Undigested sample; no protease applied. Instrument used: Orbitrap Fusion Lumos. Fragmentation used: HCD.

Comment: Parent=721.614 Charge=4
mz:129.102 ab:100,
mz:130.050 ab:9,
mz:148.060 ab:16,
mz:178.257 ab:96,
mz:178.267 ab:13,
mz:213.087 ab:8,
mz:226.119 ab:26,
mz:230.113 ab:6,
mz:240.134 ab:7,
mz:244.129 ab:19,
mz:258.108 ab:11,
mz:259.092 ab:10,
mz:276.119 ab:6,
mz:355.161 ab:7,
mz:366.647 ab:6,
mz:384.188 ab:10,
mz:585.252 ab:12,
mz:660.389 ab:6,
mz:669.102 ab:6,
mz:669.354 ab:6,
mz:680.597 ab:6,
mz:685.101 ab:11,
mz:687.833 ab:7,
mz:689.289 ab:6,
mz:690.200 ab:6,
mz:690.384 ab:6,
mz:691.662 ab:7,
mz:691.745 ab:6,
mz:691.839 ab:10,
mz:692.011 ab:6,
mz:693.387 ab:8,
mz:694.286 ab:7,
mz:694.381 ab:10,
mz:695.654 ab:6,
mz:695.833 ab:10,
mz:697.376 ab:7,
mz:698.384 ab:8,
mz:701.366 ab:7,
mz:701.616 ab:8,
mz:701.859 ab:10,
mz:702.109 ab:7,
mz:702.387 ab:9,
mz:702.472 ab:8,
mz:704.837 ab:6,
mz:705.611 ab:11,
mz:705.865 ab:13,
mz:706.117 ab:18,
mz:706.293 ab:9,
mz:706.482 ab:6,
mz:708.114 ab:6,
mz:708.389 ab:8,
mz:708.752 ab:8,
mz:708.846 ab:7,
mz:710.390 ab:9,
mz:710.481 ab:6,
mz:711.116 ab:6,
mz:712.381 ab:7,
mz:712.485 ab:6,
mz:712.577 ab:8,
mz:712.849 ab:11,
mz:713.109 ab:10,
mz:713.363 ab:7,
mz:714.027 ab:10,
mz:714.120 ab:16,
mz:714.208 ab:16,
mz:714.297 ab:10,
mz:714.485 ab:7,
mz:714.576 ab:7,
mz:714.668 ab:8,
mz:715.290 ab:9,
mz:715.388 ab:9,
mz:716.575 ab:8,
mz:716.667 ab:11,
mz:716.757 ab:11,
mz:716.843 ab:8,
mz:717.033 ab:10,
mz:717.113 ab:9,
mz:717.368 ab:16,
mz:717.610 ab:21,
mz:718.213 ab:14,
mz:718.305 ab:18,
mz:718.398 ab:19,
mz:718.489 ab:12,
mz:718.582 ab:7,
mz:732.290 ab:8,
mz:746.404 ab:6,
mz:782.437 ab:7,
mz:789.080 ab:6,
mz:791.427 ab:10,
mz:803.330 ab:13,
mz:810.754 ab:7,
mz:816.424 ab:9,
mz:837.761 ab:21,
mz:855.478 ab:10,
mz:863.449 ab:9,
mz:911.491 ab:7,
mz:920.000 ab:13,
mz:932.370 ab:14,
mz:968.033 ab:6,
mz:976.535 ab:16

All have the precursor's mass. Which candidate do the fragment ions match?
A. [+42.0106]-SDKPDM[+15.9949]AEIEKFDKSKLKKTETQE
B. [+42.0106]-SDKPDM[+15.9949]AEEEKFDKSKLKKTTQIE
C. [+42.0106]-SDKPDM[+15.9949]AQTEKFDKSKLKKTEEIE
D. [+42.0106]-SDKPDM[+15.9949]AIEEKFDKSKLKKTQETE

A, namely [+42.0106]-SDKPDM[+15.9949]AEIEKFDKSKLKKTETQE. The b and y ion matches total 17 for A, 10 for B, 9 for C and 15 for D.

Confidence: 99%
Ion assignments: 837.76 -> y21+++, 706.12 -> precursor-CH4SO++++ 2nd isotope, 976.54 -> y8, 148.06 -> y1, 717.37 -> precursor-H2O++++ isotope, 932.37 -> b8, 705.87 -> precursor-CH4SO++++ isotope, 803.33 -> b7, 920.00 -> y15++, 585.25 -> b5, 258.11 -> y2-H2O, 705.61 -> precursor-CH4SO++++, 717.03 -> b18+++, 791.43 -> y13++, 694.38 -> y17+++, 855.48 -> y14++, 259.09 -> y2-NH3, 863.45 -> y7, 130.05 -> b1, 717.11 -> precursor-H2O++++, 732.29 -> b6, 355.16 -> b3-H2O, 911.49 -> y15-NH3++, 276.12 -> y2, 366.65 -> b6++, 968.03 -> y16-NH3++, 660.39 -> y11++